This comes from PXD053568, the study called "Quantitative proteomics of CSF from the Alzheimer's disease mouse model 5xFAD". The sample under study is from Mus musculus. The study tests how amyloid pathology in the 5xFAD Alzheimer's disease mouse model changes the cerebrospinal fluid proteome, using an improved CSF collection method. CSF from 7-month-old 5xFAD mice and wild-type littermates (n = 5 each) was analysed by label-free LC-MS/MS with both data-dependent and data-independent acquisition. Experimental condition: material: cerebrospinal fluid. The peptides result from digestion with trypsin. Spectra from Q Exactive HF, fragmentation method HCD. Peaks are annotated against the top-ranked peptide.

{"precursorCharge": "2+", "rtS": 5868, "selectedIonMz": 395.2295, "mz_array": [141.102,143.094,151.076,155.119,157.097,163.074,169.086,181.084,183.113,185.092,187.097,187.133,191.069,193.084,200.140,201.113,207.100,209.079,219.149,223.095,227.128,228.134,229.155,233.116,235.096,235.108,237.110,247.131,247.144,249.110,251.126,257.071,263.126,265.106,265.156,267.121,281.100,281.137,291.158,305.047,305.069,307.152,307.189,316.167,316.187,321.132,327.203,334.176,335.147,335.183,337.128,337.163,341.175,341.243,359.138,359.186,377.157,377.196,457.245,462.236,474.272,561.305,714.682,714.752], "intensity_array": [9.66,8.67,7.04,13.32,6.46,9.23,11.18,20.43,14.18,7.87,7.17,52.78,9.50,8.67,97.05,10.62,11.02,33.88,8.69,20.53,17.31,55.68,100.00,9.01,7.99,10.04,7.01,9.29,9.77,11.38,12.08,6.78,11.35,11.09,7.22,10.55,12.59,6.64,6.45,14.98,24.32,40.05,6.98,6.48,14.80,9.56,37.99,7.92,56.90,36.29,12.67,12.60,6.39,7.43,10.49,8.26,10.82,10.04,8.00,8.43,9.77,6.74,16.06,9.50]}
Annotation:
229.155 → y2
200.140 → a2
228.134 → b2
327.203 → b3
316.187 → y3
474.272 → b4
457.245 → b4-NH3
334.176 → VFS internal
561.305 → b5
316.167 → VFS-H2O internal
Rank 1: NIVFSPL
P(correct): 0.85
Modified residues: none; Chemical formula: C38H60N8O10; Calculated mass: 788.4432 Da; Mass error: +1.5 ppm; Intensity explained: 32%; Bond coverage: 4 of 6; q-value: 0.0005; Specificity: one end was not made by the enzyme; Order not shown by the fragments: N1-I2, P6-L7